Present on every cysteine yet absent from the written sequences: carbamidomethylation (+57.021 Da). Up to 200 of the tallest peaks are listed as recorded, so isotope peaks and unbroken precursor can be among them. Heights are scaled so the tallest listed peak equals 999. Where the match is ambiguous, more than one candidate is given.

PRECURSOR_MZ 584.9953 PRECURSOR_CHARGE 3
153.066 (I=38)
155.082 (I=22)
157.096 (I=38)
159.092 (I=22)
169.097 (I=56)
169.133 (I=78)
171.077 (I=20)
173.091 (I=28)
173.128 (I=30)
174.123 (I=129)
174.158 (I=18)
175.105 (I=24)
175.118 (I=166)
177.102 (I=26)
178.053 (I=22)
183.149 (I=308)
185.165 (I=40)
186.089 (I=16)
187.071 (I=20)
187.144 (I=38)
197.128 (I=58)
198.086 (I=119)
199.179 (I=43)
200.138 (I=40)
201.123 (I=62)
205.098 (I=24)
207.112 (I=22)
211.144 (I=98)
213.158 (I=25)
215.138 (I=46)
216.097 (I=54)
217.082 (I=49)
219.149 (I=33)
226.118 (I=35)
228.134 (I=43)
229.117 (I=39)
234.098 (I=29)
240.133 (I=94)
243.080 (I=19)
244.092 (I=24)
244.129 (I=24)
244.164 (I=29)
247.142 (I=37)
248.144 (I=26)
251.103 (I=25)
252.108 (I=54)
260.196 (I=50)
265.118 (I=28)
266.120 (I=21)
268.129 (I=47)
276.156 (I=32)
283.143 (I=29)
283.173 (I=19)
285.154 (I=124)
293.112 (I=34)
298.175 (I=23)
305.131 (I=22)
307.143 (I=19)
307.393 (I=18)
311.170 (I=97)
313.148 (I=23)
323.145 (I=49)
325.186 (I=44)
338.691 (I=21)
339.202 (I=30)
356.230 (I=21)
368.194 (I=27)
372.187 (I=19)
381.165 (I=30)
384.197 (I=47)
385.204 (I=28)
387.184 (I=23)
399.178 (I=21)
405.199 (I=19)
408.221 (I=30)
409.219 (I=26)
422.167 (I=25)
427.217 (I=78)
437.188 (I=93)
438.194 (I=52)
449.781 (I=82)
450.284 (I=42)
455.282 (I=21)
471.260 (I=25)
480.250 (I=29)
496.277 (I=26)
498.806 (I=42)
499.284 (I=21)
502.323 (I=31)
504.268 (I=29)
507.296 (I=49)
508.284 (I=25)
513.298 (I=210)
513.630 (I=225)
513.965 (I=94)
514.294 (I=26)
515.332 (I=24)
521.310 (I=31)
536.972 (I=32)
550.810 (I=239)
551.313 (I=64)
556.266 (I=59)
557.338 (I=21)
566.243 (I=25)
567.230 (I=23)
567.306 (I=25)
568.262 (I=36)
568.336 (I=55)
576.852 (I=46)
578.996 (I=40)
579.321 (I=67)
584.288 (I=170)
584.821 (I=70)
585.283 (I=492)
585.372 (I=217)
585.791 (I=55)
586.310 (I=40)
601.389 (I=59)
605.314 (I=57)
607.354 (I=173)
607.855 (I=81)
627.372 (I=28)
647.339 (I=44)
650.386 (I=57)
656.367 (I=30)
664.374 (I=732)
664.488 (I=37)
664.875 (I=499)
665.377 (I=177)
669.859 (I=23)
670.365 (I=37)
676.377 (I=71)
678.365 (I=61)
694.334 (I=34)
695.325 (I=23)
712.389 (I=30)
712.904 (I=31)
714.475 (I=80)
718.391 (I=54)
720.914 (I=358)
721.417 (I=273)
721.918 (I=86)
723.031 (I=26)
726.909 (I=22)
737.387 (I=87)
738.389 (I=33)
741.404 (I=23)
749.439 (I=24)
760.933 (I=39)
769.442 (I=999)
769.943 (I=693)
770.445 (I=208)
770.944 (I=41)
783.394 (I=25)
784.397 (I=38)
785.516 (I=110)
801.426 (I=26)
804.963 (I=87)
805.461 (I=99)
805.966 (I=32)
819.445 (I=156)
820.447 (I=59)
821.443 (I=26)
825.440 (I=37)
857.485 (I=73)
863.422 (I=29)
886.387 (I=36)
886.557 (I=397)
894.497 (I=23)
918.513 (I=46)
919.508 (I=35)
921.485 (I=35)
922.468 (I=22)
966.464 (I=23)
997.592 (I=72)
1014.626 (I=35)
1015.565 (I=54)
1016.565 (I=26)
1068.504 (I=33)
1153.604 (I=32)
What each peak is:
175.118  y1 +R
515.332  y4 +QVL
449.781  y7++ +RLN
507.296  y8++ +D
550.810  y9++ +S
607.354  y10++ +L
664.374  y11++ +N
720.914  y12++ +I
769.442  y13++ +P
513.298  y13+++
804.963  y14++ +A
216.097  b3 +GSA
313.148  b4 +P
760.933  y13-NH3++
198.086  b3-H2O
408.221  b5-H2O
285.154  a4
578.996  precursor-H2O+++
579.321  precursor-NH3+++
325.186  internal-PIN
450.284  y7++ iso1
513.630  y13+++ iso1
513.965  y13+++ iso2
551.313  y9++ iso1
607.855  y10++ iso1
664.875  y11++ iso1
665.377  y11++ iso2
721.417  y12++ iso1
721.918  y12++ iso2
769.943  y13++ iso1
770.445  y13++ iso2
770.944  y13++ iso3
805.461  y14++ iso1
805.966  y14++ iso2
Best match: GSAPINLSDRLNQVLR, probability 99%
PTMs: none; Intensity explained: 47%; Backbone bonds with an ion: 10 of 15; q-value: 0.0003

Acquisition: Taxonomy: Nicotiana benthamiana. Recorded for this sample: material: leaf; treatment: biotin labelling; extract: streptavidin enrichment of biotinylated proteins. Protease for the digest: trypsin. The measurements used Q Exactive as the mass spectrometer and HCD for fragmentation.